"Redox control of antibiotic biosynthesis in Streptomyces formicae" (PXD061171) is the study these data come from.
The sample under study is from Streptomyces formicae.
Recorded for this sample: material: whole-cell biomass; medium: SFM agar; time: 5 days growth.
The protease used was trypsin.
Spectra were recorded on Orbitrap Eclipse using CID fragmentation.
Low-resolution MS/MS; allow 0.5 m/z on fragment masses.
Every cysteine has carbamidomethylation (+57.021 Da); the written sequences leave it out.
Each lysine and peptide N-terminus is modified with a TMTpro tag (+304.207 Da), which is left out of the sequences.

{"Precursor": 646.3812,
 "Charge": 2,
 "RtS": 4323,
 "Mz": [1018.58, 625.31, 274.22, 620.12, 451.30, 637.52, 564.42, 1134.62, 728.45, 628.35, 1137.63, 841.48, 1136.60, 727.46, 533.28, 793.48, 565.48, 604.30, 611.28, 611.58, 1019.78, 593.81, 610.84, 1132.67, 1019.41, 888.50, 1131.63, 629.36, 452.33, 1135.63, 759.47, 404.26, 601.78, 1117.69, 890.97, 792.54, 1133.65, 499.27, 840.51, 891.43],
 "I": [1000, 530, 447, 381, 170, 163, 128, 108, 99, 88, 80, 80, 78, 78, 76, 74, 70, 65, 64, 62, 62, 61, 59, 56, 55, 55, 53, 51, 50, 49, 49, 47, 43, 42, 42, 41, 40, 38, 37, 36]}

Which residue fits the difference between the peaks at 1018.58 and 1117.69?
gap=99.11; residue=valine (V); residue mass=99.07

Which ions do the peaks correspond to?
y2 = 274.22 | b1 = 404.26 | b2 = 533.28 | b3-H2O or y6-H2O = 628.35 | p-H2O²⁺ = 637.52 | y7 = 759.47 | y8 = 888.50 | b7 = 1018.58 | b7 13C = 1019.41 | b8 = 1117.69

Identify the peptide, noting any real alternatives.
VELGSLDVR - 95%